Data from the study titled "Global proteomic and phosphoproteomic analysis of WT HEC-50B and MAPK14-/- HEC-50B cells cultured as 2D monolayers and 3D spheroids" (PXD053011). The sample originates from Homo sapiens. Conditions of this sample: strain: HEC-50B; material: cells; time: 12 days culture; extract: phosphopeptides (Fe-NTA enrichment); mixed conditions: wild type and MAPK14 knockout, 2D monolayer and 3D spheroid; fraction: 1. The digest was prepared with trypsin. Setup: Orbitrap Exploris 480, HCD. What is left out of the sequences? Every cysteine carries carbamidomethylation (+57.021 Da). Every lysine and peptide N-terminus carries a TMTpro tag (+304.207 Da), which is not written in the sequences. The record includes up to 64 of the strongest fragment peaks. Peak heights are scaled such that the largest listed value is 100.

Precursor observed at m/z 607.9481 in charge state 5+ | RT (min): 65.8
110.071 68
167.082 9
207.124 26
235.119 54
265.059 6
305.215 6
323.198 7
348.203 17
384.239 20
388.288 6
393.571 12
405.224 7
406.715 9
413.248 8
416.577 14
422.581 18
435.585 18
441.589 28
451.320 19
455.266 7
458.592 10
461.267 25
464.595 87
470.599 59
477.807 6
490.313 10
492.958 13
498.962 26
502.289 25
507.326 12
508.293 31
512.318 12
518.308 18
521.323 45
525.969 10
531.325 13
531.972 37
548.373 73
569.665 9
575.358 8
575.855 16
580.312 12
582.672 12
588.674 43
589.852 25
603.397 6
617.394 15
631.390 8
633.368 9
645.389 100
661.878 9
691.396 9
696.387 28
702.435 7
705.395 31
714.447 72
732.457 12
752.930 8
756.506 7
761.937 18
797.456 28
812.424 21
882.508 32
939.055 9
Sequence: RVPVPTSHSGSLALGLPHLPS(ph)PK
Chance of being right: 0.99
Other contenders: none
Modifications: phosphorylation on S21
Chemical formula: C122[13C]14H226N33[15N]4O38P
Theoretical neutral mass: 3034.6978 Da
Bonds covered: 15 of 22
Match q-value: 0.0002
Source protein: Coiled-coil domain-containing protein 28B (CCDC28B, Q9BUN5)
Residues: 26-48
Protein's organism: Homo sapiens
Observed mass: 3034.704 Da
Order not fixed by the main ion series: R1-V4, P5-T6, P17-L19, P20-S21
Annotated peaks: Imm-H 110.071, internal-PH-CO 207.124, internal-PH 235.119, internal-PS(ph) 265.059, cleaved tag 305.215, internal-LPH 348.203, b(8)^3+ 393.571, internal-GLPH 405.224, y(4)^2+ 406.715, b(9)^3+ 422.581, b(10)^3+ 441.589, y(1) 451.320, b(11)^3+ 470.599, b(6)^2+ 477.807, b(12)^3+ 508.293, b(7)-H2O^2+ 512.318, b(7)^2+ 521.323, y(7)-H3PO4^2+ 531.325, b(13)^3+ 531.972, y(2) 548.373, b(14)^3+ 569.665, y(7)^2+ 580.312, b(15)^3+ 588.674, b(8)^2+ 589.852, y(3)-H3PO4 617.394, b(9)^2+ 633.368, b(10)^2+ 661.878, b(11)-H2O^2+ 696.387, b(11)^2+ 705.395, y(4)-H3PO4 714.447, b(12)-H2O^2+ 752.930, b(4) 756.506, b(12)^2+ 761.937, b(13)^2+ 797.456, y(4) 812.424, b(15)^2+ 882.508, b(16)^2+ 939.055